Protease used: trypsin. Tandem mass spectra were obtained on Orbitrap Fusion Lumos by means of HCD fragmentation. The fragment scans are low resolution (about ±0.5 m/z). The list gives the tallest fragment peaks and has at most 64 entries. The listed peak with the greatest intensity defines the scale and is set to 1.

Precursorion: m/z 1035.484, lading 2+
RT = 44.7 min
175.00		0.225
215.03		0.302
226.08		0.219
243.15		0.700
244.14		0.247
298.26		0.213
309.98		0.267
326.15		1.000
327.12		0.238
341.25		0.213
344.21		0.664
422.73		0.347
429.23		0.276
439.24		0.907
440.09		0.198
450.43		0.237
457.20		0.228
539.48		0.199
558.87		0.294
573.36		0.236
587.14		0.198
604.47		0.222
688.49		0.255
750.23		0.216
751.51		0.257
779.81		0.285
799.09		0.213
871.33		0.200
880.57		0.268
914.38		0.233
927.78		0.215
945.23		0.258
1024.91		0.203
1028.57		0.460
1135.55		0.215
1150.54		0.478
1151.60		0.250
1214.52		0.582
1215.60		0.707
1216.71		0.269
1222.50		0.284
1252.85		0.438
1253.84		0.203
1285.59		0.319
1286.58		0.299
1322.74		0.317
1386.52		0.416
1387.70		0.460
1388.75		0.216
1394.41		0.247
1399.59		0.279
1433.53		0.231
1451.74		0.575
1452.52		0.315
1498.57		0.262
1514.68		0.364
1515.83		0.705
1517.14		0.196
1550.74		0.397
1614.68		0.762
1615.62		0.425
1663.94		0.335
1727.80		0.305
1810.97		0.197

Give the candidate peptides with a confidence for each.
NQTLVQTAWNYM[Oxidation]NDSLR (near certain)

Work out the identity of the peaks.
326.15: b3-H2O, 439.24: b4-H2O, 243.15: b2, 344.21: b3, 1214.52: y9, 1028.57: y8, 1386.52: y11, 1514.68: y12, 1285.59: y10, 215.03: a2, 1286.58: y10 isotope, 429.23: a4, 751.51: y6, 914.38: y7, 457.20: b4, 175.00: y1, 604.47: y5, 226.08: b2-NH3, 440.09: b4-H2O isotope